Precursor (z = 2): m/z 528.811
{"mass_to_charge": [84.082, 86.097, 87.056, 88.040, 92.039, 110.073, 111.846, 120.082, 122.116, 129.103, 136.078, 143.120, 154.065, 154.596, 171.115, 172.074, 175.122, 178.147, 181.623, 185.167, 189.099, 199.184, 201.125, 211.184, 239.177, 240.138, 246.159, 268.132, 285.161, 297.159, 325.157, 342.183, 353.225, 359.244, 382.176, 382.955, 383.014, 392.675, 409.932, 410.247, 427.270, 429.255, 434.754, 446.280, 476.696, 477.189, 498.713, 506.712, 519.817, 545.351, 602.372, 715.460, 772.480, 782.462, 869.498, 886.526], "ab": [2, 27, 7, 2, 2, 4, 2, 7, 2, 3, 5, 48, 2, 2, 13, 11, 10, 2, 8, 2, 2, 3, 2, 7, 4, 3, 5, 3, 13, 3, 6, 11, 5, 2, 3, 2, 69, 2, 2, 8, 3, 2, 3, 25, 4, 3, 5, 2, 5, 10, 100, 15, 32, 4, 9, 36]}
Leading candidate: GINGLGVSLAR, high
Elemental formula: C45H81N15O14
Bond coverage: 9 of 10
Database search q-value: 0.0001
Specificity: one end was not made by the enzyme
Residues the ladder does not order: G1-I2
Peak identities: imm. L/I at 86.097, imm. N at 87.056, a2+ at 143.120, b2+ at 171.115, int NG at 172.074, y1+ at 175.122, int SL at 201.125, y2+ at 246.159, b3-NH3+ at 268.132, b3+ at 285.161, b4-NH3+ at 325.157, b4+ at 342.183, y3+ at 359.244, y4-NH3+ at 429.255, y4+ at 446.280, precursor-H2O++ at 519.817, y5+ at 545.351, y6+ at 602.372, y7+ at 715.460, y8+ at 772.480, y9-NH3+ at 869.498, y9+ at 886.526

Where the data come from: Sample organism: Arabidopsis thaliana. Sample conditions: genotype: DCS3 overexpression (HA tag); treatment: immunoprecipitation bait DCS3 (HA tag). Enzyme used for proteolysis: trypsin. Which instrument and fragmentation? Orbitrap Fusion and HCD.